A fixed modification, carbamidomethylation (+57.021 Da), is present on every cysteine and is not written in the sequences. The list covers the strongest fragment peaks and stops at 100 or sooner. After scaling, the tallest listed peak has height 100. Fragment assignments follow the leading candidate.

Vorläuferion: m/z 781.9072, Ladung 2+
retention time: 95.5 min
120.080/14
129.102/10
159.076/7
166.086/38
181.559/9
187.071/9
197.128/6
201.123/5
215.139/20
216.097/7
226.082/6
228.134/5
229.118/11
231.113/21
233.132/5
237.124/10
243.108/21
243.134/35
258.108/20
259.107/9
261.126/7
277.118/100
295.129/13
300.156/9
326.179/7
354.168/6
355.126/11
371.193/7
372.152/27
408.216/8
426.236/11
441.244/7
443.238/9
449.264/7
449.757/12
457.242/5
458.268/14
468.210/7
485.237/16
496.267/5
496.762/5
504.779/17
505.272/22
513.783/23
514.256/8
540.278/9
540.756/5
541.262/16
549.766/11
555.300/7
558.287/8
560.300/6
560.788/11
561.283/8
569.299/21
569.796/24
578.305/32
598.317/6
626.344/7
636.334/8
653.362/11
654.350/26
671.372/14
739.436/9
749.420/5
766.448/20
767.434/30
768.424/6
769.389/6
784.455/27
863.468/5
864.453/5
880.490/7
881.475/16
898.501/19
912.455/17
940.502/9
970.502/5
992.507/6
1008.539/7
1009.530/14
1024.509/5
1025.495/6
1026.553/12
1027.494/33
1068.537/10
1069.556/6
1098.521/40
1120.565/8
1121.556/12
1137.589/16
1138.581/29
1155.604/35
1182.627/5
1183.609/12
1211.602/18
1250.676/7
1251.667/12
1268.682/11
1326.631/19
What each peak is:
166.086	y1 +F
295.129	y2 +E
408.216	y3 +I
1120.565	y9
216.097	b2 +QS
558.287	b5 +KVD
671.372	b6 +L
784.455	b7 +L
898.501	b8 +N
449.757	b8 2+
1026.553	b9 +Q
513.783	b9 2+
1155.604	b10 +E
578.305	b10 2+
1268.682	b11 +I
277.118	y2-H2O
326.179	b3-H2O
426.236	b4-NH3
540.278	b5-H2O
541.262	b5-NH3
653.362	b6-H2O
654.350	b6-NH3
766.448	b7-H2O
767.434	b7-NH3
880.490	b8-H2O
881.475	b8-NH3
441.244	b8-NH3 2+
1008.539	b9-H2O
1009.530	b9-NH3
504.779	b9-H2O 2+
505.272	b9-NH3 2+
1137.589	b10-H2O
1138.581	b10-NH3
569.299	b10-H2O 2+
569.796	b10-NH3 2+
1250.676	b11-H2O
1251.667	b11-NH3
201.123	internal DL-CO
215.139	internal EI-CO
228.134	internal LN
229.118	internal DL
243.108	internal NQ
243.134	internal EI
258.108	internal QE
371.193	internal QEI
372.152	internal NQE
485.237	internal LNQE
120.080	imm(F)
Candidate sequences: {"QSKVDLLNQEIEF": 0.99}
PTMs: none
Elemental formula: C69H111N17O24
Precursor error: +0.7 ppm
Explained intensity: 64%
Cleavages seen: 10 of 12
Observed mass: 1561.800 Da

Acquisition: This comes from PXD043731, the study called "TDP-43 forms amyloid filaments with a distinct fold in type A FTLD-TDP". Species sampled: Homo sapiens. Protein cleavage by chymotrypsin. Measured on Orbitrap Eclipse (HCD).